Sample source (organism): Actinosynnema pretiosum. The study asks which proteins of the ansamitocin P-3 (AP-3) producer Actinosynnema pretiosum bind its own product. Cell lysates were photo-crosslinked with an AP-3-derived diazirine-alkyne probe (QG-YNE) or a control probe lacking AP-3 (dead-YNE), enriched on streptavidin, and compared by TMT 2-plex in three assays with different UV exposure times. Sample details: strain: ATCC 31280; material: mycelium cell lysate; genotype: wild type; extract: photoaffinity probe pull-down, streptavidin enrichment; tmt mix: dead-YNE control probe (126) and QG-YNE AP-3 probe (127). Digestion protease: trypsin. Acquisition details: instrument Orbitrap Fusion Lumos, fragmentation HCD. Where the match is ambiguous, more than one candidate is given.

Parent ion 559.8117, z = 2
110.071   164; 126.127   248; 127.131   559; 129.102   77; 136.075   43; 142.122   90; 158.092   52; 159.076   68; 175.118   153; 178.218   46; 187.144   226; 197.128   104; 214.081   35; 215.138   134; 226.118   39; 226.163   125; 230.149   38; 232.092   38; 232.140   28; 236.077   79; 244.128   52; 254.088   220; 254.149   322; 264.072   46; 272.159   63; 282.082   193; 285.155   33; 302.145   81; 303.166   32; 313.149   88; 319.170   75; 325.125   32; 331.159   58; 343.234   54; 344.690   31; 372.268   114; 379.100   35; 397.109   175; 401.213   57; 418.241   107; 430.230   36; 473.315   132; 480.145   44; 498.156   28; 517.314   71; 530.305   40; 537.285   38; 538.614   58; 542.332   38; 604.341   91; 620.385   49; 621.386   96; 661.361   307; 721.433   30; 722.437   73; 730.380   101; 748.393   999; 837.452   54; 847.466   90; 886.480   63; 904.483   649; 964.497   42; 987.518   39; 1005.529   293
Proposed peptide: ITGVSGSVVSGR (very strong)
Mods: none; Error: -0.3 ppm; Share of listed intensity explained: 57%; Taxon: Actinosynnema pretiosum; Residues whose order the peaks leave open: none
Fragment matches:
m/z 748.393: y8
m/z 904.483: y10
m/z 254.149: b3-H2O
m/z 661.361: y7
m/z 1005.529: y11
m/z 187.144: a2
m/z 175.118: y1
m/z 215.138: b2
m/z 418.241: y4
m/z 197.128: b2-H2O
m/z 730.380: y8-H2O
m/z 604.341: y6
m/z 847.466: y9
m/z 302.145: y3-NH3
m/z 319.170: y3
m/z 517.314: y5
m/z 159.076: int(TG)
m/z 272.159: b3
m/z 886.480: y10-H2O
m/z 331.159: int(VSGS)
m/z 401.213: y4-NH3
m/z 244.128: int(GVS)
m/z 158.092: y1-NH3
m/z 226.118: int(GVS-H2O)
m/z 987.518: y11-H2O
m/z 232.092: int(SGS)
m/z 214.081: int(SGS-H2O)
m/z 232.140: y2